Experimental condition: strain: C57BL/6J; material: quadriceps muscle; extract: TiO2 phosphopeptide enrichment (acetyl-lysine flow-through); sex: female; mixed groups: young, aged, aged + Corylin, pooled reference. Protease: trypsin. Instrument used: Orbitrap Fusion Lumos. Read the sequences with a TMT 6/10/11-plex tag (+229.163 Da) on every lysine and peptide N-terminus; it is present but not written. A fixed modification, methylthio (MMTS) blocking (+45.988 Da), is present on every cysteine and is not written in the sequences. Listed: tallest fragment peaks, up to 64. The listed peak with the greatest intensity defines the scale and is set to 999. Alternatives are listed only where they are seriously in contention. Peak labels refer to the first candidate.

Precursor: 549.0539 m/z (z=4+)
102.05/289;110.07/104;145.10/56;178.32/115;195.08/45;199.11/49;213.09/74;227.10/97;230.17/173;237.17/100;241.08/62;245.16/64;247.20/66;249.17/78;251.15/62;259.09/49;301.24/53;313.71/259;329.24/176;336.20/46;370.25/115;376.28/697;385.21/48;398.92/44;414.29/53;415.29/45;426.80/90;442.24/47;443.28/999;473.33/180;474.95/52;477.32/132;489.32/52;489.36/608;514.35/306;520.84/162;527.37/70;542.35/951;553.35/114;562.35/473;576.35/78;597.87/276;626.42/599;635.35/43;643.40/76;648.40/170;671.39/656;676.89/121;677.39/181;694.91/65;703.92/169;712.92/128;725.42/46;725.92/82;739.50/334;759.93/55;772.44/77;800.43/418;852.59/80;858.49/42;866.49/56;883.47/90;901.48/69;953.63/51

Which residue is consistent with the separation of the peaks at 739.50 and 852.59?
Gap 113.09: leucine or isoleucine (L/I), residue mass 113.08.

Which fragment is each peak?
102.05 (imm E) | 110.07 (imm H) | 230.17 (whole tag) | 241.08 (internal EE-18) | 251.15 (internal LH) | 259.09 (internal EE) | 301.24 (a1) | 313.71 (y3^2) | 329.24 (b1) | 370.25 (y4^2) | 376.28 (y1) | 415.29 (a2) | 426.80 (y5^2) | 443.28 (b2) | 477.32 (y6^2) | 489.36 (y2) | 514.35 (a3) | 520.84 (y7^2) | 542.35 (b3) | 562.35 (y8-98^2) | 597.87 (y9-98^2) | 626.42 (y3) | 643.40 (a4) | 648.40 (y10-98^2) | 671.39 (b4) | 712.92 (y11-98^2) | 739.50 (y4) | 772.44 (a5) | 800.43 (b5) | 852.59 (y5) | 883.47 (b6-18) | 901.48 (b6) | 953.63 (y6)

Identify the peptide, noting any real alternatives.
VNVEETAT(ph)STILHIK
Confidence in the match: 0.85
Lower-ranked matches: VNVEETATS(ph)TILHIK (prob. 0.10)
Localization is not certain.

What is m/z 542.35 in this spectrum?
The peak at m/z 542.35 belongs to b3, i.e. the first 3 residues (VNV), charge 1+.

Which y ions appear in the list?
y1, y2, y3, y4, y5, y6 and y7.

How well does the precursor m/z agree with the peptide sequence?
From the calculated m/z, 549.0538, an error of +0.2 ppm follows.

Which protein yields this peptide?
Titin (Ttn, A2ASS6), residues 26147 to 26161.